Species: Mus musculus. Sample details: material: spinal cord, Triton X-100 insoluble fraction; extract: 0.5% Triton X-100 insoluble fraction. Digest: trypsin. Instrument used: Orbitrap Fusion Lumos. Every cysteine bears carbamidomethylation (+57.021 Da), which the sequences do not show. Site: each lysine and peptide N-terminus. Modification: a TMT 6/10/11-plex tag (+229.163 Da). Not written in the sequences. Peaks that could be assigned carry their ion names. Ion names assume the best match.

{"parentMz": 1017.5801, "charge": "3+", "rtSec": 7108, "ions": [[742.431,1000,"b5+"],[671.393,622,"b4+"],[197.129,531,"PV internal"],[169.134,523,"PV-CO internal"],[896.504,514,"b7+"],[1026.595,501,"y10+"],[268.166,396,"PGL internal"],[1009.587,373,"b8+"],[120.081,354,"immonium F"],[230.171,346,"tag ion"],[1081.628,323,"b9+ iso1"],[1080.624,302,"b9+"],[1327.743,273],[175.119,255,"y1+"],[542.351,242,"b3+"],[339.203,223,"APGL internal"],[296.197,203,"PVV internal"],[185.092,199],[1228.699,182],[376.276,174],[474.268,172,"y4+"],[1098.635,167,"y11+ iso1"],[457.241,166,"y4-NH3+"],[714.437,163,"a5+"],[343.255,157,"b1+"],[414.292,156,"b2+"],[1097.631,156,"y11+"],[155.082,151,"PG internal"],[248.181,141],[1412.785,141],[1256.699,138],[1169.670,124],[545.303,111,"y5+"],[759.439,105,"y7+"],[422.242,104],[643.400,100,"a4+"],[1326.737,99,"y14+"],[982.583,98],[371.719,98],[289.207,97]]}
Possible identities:
1. LAQEAPGLAFTTPVVASAAPVATLAPTTR 0.99
PTMs: only the fixed ones
Molecular formula: C135[13C]4H229N34[15N]O41
Explained intensity: 83%
Bonds covered: 15 of 28
From protein: Calmodulin-regulated spectrin-associated protein 3 (Camsap3, Q80VC9)
Position in protein: 936-964
Taxon: Mus musculus
Order not fixed by the main ion series: P6-G7, F10-V15, A16-A18, P20-A22, T23-L24, P26-T28